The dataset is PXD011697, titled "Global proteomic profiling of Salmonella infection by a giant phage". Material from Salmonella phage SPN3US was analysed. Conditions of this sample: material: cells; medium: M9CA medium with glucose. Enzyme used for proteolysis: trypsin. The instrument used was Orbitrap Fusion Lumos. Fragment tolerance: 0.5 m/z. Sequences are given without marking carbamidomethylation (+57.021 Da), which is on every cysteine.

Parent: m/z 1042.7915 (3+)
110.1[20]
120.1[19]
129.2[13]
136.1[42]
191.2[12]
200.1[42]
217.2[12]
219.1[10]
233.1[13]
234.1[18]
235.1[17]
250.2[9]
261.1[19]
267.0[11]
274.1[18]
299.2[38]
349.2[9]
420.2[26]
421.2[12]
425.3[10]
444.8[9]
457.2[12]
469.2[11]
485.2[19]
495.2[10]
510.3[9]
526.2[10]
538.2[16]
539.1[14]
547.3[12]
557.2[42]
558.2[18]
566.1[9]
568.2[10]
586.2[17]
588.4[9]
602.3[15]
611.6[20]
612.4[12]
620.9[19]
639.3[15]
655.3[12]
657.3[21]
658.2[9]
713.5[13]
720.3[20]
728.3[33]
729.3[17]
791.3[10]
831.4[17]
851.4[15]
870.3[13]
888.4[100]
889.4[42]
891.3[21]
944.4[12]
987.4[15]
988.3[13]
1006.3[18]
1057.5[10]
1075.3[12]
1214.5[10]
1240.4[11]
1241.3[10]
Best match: AFEHTAAYDSM[Oxidation]IANYFGSM[Oxidation]VPAYHGESK, almost certain, 99%
Chemical formula: C139H196N34O45S2 | Monoisotopic mass: 3125.3535 Da | Error: -0.3 ppm | Share of listed intensity explained: 56% | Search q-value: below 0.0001 | Order not fixed by the main ion series: A1-F2, E3-H4, I12-Y15, F16-M19, G25-E26, S27-K28
Ions assigned: y8 at 888.4, y8 M+1 at 889.4, imm(Y) at 136.1, y5 at 557.2, b7 at 728.3, y4 at 420.2, b8 at 891.3, b6 at 657.3, y6 at 720.3, imm(H) at 110.1, b4 at 485.2, b11^2+ at 620.9, imm(F) at 120.1, b9 at 1006.3, y5 M+1 at 558.2, y2 at 234.1, b5 at 586.2, b7 M+1 at 729.3, y9 at 987.4, b15^2+ at 851.4, y8-18 at 870.3, b10^2+ at 547.3, y17^2+ or b17-18^2+ at 944.4, b11 at 1240.4, b2 at 219.1, y7 at 791.3, b11 M+1 at 1241.3, b6 M+1 at 658.2, y8^2+ at 444.8